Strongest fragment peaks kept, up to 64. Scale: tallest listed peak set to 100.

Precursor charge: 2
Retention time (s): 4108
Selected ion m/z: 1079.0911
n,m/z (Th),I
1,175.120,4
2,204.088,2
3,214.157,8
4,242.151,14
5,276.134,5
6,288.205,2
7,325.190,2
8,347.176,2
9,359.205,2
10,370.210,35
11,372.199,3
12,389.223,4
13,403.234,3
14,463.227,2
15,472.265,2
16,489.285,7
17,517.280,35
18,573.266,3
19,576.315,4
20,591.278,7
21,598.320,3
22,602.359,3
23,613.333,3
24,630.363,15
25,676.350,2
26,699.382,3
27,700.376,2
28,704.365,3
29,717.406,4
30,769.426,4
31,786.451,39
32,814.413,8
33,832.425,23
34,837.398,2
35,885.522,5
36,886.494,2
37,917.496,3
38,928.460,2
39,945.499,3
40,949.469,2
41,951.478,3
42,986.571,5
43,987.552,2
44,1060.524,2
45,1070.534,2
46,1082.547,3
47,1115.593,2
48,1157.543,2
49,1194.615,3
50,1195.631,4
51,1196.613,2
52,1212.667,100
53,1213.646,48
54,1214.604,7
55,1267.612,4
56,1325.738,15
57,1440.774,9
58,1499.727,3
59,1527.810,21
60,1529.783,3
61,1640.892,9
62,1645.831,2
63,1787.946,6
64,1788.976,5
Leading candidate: [Carbamidomethyl]-IAQFLSDIPETVPLSTVNR
Est. probability: 0.75
Peak annotations: [(175.120, "y1"), (214.157, "a2"), (242.151, "b2"), (276.134, "int QF"), (347.176, "int AQF"), (370.210, "b3"), (389.223, "int QFL"), (489.285, "y4"), (517.280, "b4"), (576.315, "y5"), (598.320, "y11-NH3++"), (613.333, "b5-NH3"), (630.363, "b5"), (699.382, "b6-H2O"), (700.376, "b6-NH3"), (717.406, "b6"), (769.426, "y7-NH3"), (786.451, "y7"), (814.413, "b7-H2O"), (832.425, "b7"), (885.522, "y8"), (945.499, "b8"), (986.571, "y9"), (1195.631, "y11-NH3"), (1212.667, "y11"), (1325.738, "y12"), (1440.774, "y13"), (1527.810, "y14"), (1640.892, "y15"), (1787.946, "y16")]

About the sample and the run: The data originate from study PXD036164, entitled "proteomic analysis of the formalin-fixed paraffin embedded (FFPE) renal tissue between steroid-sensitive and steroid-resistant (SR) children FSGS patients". Sample source (organism): Homo sapiens. Digestion was done with trypsin. Instrument: Q Exactive HF, HCD.